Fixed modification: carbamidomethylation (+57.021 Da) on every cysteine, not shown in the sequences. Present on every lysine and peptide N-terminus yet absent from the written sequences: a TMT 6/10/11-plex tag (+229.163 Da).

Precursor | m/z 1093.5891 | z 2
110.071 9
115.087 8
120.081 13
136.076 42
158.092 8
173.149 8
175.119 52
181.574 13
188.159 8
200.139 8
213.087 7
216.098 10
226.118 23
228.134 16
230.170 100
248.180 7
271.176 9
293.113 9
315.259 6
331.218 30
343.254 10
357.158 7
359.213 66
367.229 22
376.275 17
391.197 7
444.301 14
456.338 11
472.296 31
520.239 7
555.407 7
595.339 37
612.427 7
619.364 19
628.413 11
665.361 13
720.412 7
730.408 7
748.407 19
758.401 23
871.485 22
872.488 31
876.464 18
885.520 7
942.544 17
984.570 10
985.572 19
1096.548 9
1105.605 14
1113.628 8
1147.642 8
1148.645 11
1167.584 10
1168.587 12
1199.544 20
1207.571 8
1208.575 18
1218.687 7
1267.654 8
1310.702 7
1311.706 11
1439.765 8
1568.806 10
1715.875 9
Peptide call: ELFEQYGAVYEINILR
Confidence in the match: 99%
PTMs: only the fixed ones
Chemical formula: C99[13C]4H157N22[15N]O29
Calculated monoisotopic mass: 2185.1622 Da
Bonds covered: 10 of 15
Protein match: CUGBP Elav-like family member 1 (Celf1, P28659)
Position in protein: 34-49
Ion assignments:
immonium F 120.081
immonium Y 136.076
y1-NH3 158.092
y1 175.119
internal-GAV 228.134
whole tag 230.170
y2-NH3 271.176
a1 331.218
b1 359.213
internal-YGAV 391.197
a2 444.301
b2 472.296
internal-YEIN 520.239
b3 619.364
y5 628.413
a4 720.412
b4 748.407
b5 876.464
b7 1096.548
y10 1147.642
b8 1167.584
b8 M+1 1168.587
y11 1310.702
y11 M+1 1311.706
Probable second peptide in the scan: HLDYLIQATNETNVNIPQMADTLFER/3 at m/z 1092.56, with b3 595.339, y5 665.361, b4 758.401, b5 871.485, b6 984.570, y10 1207.571

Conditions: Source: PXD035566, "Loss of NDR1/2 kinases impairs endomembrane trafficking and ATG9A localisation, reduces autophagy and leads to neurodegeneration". The sample is from Mus musculus. Peptides were generated by digestion with trypsin. The instrument in this experiment was Orbitrap Eclipse; ions were fragmented by HCD.